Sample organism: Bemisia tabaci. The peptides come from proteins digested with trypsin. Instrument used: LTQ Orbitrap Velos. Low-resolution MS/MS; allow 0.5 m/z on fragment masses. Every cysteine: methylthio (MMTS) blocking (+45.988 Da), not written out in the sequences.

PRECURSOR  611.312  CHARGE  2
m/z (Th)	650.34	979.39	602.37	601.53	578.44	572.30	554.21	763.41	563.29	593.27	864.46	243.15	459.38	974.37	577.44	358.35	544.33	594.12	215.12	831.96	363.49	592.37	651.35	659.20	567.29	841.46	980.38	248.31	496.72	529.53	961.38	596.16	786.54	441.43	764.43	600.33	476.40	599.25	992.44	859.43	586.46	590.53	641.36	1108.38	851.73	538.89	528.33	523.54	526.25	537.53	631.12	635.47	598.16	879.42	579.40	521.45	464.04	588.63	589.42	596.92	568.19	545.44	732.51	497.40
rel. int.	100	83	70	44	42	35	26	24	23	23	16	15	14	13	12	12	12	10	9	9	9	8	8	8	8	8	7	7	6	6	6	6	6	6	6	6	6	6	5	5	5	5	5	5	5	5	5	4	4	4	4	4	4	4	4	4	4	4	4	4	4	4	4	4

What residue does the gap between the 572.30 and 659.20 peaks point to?
Spacing 86.90 -> serine (S), residue mass 87.03.

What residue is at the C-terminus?
Lysine (K)

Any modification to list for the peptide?
None to report.

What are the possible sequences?
- LEDTISSLDTK (prob. 99%)

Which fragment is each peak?
215.12 = a2; 243.15 = b2; 248.31 = y2; 358.35 = b3; 459.38 = b4 or y4-NH3; 476.40 = y4; 544.33 = a5; 554.21 = b5-H2O; 563.29 = y5; 572.30 = b5; 602.37 = parent-H2O 2+; 641.36 = b6-H2O; 650.34 = y6; 651.35 = y6 isotope; 659.20 = b6; 763.41 = y7; 764.43 = y7 isotope; 841.46 = b8-H2O; 859.43 = b8; 864.46 = y8; 974.37 = b9; 979.39 = y9; 980.38 = y9 isotope

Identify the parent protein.
Probable prefoldin subunit 6 (BEMITA_LOCUS6665, A0A9P0F3R8), residues 90 to 100.

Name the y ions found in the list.
y2, y4, y5, y6, y7, y8 and y9.

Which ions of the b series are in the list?
b2, b3, b5, b6, b8 and b9.

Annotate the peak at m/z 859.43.
m/z 859.43 = b8; the first 8 residues (LEDTISSL), charge 1+.